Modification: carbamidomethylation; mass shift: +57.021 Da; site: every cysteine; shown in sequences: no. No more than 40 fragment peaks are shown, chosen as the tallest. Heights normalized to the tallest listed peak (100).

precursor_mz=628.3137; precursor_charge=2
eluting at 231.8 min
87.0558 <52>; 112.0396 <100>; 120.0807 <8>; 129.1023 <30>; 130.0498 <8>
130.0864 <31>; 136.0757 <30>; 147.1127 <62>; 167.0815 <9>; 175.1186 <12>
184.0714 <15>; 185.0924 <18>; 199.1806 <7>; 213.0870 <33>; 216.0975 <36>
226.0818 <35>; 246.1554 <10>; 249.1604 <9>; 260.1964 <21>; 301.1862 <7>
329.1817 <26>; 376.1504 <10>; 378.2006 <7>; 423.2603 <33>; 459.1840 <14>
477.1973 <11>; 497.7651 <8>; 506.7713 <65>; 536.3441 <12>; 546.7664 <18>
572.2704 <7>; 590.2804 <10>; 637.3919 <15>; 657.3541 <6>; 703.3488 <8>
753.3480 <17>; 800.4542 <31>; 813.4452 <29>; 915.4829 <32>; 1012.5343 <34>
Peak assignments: [(87.0558, "immonium N"), (129.1023, "y1-H2O"), (130.0498, "b1"), (130.0864, "y1-NH3"), (136.0757, "immonium Y"), (147.1127, "y1"), (185.0924, "internal PD-CO"), (213.0870, "internal PD"), (216.0975, "a2"), (226.0818, "b2-H2O"), (260.1964, "y2"), (376.1504, "internal PDY"), (378.2006, "internal YTI"), (423.2603, "y3"), (477.1973, "internal PDYT"), (497.7651, "y8-H2O(2+)"), (506.7713, "y8(2+)"), (536.3441, "y4"), (590.2804, "internal PDYTI"), (637.3919, "y5"), (753.3480, "internal PDYTIY"), (800.4542, "y6"), (915.4829, "y7"), (1012.5343, "y8")]
Likeliest peptide: (+42.01)-SNPDYTIYIK
Chance of being right: 0.99
Mods: acetylation on the N-terminus; Calculated mass: 1254.6132 Da; Precursor mass error: -0.3 ppm; Backbone bonds with an ion: 9 of 9; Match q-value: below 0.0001; Protein match: Lipoxygenase domain-containing protein (TRIADDRAFT_63720, B3RR87); Protein positions: 2-11; Observed mass: 1254.613 Da; Stretches of unproven order: none

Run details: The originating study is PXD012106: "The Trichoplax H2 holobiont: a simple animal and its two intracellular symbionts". The sample was obtained from Trichoplax sp. H2. Digestion was done with trypsin. Spectra were acquired by HCD fragmentation; the instrument was Q Exactive.